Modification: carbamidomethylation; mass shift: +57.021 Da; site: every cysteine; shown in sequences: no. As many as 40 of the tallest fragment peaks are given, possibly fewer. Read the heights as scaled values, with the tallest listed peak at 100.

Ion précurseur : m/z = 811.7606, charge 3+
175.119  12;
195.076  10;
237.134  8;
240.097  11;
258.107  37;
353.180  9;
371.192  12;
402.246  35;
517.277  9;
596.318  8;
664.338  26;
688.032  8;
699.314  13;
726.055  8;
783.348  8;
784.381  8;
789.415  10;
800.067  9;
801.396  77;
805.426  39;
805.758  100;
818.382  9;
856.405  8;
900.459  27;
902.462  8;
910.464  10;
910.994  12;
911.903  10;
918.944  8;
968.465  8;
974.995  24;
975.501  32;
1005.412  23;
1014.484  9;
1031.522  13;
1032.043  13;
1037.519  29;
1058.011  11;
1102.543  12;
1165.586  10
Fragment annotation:
mz,ion
175.119,y1
402.246,y4
517.277,y5
664.338,y6
801.396,y7
900.459,y8
1037.519,y9
1165.586,y10
789.415,y14++
910.464,y16++
974.995,y17++
688.032,y18+++
258.107,b2
371.192,b3
784.381,y7-NH3
240.097,b2-H2O
353.180,b3-H2O
805.426,parent-H2O+++
805.758,parent-NH3+++
237.134,internal HV
975.501,y17++ isotope
Plausible peptides:
  QEILENKDVVVQHVHFDGLGR with an M+1 precursor (0.75)
  QEILEN[Deamidated]KDVVVQHVHFDGLGR (0.10)
The 1 Da shift has two readings: isotope or deamidation.
From protein: Sorting and assembly machinery component 50 homolog (SAMM50, Q9Y512)

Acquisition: Sample organism: Homo sapiens. Proteins were proteolysed with trypsin. Fragmented using HCD.